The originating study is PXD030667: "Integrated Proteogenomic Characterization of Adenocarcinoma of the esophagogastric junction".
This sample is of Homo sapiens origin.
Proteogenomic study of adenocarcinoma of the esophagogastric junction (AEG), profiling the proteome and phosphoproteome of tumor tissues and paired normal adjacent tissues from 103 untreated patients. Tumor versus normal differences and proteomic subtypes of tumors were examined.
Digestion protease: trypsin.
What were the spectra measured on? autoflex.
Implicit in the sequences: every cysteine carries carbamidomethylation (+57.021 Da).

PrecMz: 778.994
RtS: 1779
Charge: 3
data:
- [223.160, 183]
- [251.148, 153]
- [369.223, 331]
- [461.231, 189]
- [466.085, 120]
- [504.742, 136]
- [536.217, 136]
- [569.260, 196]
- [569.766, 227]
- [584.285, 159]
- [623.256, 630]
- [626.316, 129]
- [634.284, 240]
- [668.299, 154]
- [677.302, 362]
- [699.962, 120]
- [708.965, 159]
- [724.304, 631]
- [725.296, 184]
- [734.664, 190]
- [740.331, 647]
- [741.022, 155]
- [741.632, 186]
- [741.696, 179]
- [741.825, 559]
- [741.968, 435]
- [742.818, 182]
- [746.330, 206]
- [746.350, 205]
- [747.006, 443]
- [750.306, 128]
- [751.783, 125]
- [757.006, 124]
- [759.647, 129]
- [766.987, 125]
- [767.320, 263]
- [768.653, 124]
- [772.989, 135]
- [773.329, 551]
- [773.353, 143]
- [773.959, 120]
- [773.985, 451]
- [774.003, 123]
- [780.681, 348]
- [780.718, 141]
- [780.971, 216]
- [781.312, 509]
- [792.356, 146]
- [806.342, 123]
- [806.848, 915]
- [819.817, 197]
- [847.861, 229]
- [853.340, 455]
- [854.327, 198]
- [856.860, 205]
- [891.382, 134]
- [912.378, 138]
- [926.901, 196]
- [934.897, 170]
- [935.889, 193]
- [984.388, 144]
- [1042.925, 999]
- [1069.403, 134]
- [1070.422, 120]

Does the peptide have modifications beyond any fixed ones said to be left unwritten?
Yes, it carries phosphorylation on S17.

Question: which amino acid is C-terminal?
R, arginine.

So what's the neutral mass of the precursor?
2333.960 Da, from (m/z − 1.00728) × 3.

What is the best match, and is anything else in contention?
LHDFLAHSSEESEETSS(+79.97)PPR [probable]

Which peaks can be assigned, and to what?
ion	m/z
a2	223.160
b2	251.148
y3	369.223
b8^2+	461.231
b9^2+	504.742
y4	536.217
b10^2+	569.260
b10^2+ M+1	569.766
y5	623.256
y6-H3PO4	626.316
b12-H2O^2+	668.299
b12^2+	677.302
y6	724.304
b13^2+	741.825
parent-H3PO4^3+	746.350
parent-H2O^3+	772.989
parent-NH3^3+	773.329
b14^2+	806.342
y14^2+	819.817
b15-H2O^2+	847.861
y7	853.340
b15^2+	856.860
b16-H2O^2+	891.382
b17-H3PO4^2+	934.897
y18^2+	1042.925
y9	1069.403

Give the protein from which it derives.
Transcriptional regulator ATRX (ATRX, P46100), residues 18 to 37.

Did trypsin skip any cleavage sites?
None.

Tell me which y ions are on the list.
y3, y4, y5, y6, y7, y9, y14 and y18.

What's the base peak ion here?
The peak at m/z 1042.925 is the ion y18^2+, which here means the last 18 residues (DFLAHSSEESEETSSPPR), charge 2+.